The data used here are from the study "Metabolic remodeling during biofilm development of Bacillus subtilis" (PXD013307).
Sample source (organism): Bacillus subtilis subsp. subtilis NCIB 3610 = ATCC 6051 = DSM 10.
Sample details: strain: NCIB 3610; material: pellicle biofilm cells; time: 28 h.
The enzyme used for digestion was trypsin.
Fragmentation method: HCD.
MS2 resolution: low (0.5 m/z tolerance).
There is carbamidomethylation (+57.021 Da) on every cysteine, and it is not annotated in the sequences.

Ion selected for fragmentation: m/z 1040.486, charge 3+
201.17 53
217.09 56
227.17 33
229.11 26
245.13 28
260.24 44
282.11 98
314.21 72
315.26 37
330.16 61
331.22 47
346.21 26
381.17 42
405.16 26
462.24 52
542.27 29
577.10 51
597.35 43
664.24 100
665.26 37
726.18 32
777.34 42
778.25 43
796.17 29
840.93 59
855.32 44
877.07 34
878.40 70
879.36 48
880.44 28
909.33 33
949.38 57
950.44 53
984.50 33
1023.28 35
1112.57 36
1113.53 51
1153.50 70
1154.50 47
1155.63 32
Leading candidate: YEDGDTDLMIPAIVTDEEYATISDMAIK
Confidence: high
Molecular formula: C135H211N29O51S2; Intensity explained: 41%; Backbone bonds with an ion: 12 of 27; Precursor neutral mass: 3118.436 Da
Fragment ions:
ion	m/z
y2	260.24
y3	331.22
y4	462.24
y5	577.10
y6	664.24
y6+i	665.26
y7	777.34
b7	796.17
y8	878.40
y8+i	879.36
b8	909.33
y9	949.38
y10	1112.57
b10	1153.50
b10+i	1154.50